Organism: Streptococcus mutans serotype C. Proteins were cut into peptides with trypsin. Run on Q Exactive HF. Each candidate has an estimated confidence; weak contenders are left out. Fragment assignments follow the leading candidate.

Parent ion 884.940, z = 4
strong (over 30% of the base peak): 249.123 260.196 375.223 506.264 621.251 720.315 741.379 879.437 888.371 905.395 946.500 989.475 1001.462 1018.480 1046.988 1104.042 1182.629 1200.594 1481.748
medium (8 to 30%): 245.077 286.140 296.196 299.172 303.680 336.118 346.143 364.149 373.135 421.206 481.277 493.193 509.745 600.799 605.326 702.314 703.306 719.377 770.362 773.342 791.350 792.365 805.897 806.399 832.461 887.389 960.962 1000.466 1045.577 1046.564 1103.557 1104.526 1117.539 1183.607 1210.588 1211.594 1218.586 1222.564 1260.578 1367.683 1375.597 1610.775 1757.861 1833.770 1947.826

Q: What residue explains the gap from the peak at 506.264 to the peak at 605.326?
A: Measured gap 99.062 versus residue mass 99.068: a match to valine (V).

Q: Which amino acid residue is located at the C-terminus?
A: K (lysine).

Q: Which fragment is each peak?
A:
245.077  internal-DE
249.123  b2
260.196  y2
286.140  internal-LDG
299.172  internal-QVA
336.118  internal-DGY
346.143  b3-H2O
364.149  b3
373.135  internal-DEQ
375.223  y3
493.193  b4
506.264  y4
605.326  y5
621.251  b5
702.314  b6-H2O
719.377  y6
720.315  b6
741.379  y14++
773.342  b7-H2O
791.350  b7
805.897  y15++
806.399  y15++ isotope
832.461  y7
879.437  y16++
887.389  b8-H2O
888.371  b8-NH3
905.395  b8
946.500  y8
960.962  y17++
989.475  y18++
1000.466  b9-H2O
1001.462  b9-NH3
1018.480  b9
1045.577  y9
1046.988  y19++
1117.539  b10
1182.629  y10
1200.594  b11-H2O
1210.588  y22++
1218.586  b11
1481.748  y14
1610.775  y15
1757.861  y16

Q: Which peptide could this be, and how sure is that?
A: TFDEQVANLVTILDGYFEGGGQHVNLNVMDLK (99%)

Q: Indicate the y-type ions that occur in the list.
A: y2, y3, y4, y5, y6, y7, y8, y9, y10, y14, y15, y16, y17, y18, y19 and y22.

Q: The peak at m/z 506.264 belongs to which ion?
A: At m/z 506.264 the ion is y4, which denotes the last 4 residues (MDLK), charge 1+.

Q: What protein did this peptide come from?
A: Formate acetyltransferase (pfl, Q59934), residues 688 to 719.